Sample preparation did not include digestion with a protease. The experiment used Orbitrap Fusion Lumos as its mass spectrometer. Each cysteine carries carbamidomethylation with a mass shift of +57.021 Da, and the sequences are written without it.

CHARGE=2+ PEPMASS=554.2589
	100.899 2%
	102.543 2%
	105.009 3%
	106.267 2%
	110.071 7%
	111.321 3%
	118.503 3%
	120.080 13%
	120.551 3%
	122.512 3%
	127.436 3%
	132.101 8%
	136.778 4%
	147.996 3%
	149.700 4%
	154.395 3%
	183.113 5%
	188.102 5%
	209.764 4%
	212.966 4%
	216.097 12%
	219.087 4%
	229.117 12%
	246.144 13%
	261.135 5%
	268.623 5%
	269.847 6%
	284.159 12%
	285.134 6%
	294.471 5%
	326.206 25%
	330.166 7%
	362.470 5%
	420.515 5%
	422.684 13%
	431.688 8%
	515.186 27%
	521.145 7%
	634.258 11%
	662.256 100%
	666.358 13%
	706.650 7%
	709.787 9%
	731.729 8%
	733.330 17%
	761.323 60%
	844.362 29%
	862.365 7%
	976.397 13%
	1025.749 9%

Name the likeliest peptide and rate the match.
- HFDDFVTNL | 99%

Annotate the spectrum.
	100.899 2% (n/a)
	102.543 2% (n/a)
	105.009 3% (n/a)
	106.267 2% (n/a)
	110.071 7% (imm(H))
	111.321 3% (n/a)
	118.503 3% (n/a)
	120.080 13% (imm(F))
	120.551 3% (n/a)
	122.512 3% (n/a)
	127.436 3% (n/a)
	132.101 8% (y1)
	136.778 4% (n/a)
	147.996 3% (n/a)
	149.700 4% (n/a)
	154.395 3% (n/a)
	183.113 5% (n/a)
	188.102 5% (internal TN-CO)
	209.764 4% (n/a)
	212.966 4% (n/a)
	216.097 12% (internal TN)
	219.087 4% (n/a)
	229.117 12% (y2-NH3)
	246.144 13% (y2)
	261.135 5% (n/a)
	268.623 5% (n/a)
	269.847 6% (n/a)
	284.159 12% (n/a)
	285.134 6% (b2)
	294.471 5% (n/a)
	326.206 25% (n/a)
	330.166 7% (y3-NH3)
	362.470 5% (n/a)
	420.515 5% (n/a)
	422.684 13% (b7-H2O++)
	431.688 8% (b7++)
	515.186 27% (b4)
	521.145 7% (n/a)
	634.258 11% (a5)
	662.256 100% (b5)
	666.358 13% (n/a)
	706.650 7% (n/a)
	709.787 9% (n/a)
	731.729 8% (n/a)
	733.330 17% (a6)
	761.323 60% (b6)
	844.362 29% (b7-H2O)
	862.365 7% (b7)
	976.397 13% (n/a)
	1025.749 9% (n/a)

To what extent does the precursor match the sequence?
The m/z should be 554.2589 in theory, so the error is 0.0 ppm.

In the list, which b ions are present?
b2, b4, b5, b6 and b7.